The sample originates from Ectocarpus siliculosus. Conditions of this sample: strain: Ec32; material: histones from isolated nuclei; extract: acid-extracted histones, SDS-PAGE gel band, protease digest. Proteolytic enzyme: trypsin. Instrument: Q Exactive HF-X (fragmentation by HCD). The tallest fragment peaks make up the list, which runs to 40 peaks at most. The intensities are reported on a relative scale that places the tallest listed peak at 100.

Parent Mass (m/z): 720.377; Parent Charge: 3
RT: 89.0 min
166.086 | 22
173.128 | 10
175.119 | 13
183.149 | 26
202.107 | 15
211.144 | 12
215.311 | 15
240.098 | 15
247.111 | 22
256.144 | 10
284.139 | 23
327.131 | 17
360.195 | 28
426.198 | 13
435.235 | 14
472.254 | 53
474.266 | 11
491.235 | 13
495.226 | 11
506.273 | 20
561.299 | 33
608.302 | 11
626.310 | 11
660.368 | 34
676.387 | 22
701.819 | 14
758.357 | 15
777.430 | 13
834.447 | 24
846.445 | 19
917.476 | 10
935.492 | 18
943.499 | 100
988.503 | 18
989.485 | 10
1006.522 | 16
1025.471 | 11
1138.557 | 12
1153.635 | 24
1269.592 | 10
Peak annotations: y9+ 943.499, y9++ 472.254, y7+ 660.368, y6+ 561.299, internal PL-CO 183.149, y11+ 1153.635, internal PW 284.139, y8+ 846.445, b3-H2O+ 327.131, b2-H2O+ 240.098, b4-H2O+ 426.198, internal PL 211.144, y5+ 474.266, b6-H2O+ 626.310, internal PW-CO 256.144
Peptide matches:
1. EQSVSIFGGTPLPWVSGAAQK | 0.90
Theoretical neutral mass: 2158.1059 Da | Share of listed intensity explained: 51% | Bonds covered: 6 of 20 | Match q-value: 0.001 | Source protein: MRPL25 domain-containing protein (Esi_0058_0050, D7G4S4) | Taxon: Ectocarpus siliculosus | Order taken from the database: E1-T10, P11-L12, G17-K21
Likely also present: VM[Oxidation]LMPEDKPETDLIMIATGTGIAPYR, charge 4, m/z 720.37; its peaks: y1+ 175.119, b2+ 247.111, b3+ 360.195, y3+ 435.235, b4+ 491.235, y4+ 506.273, y7+ 777.430, y8+ 834.447, y9+ 935.492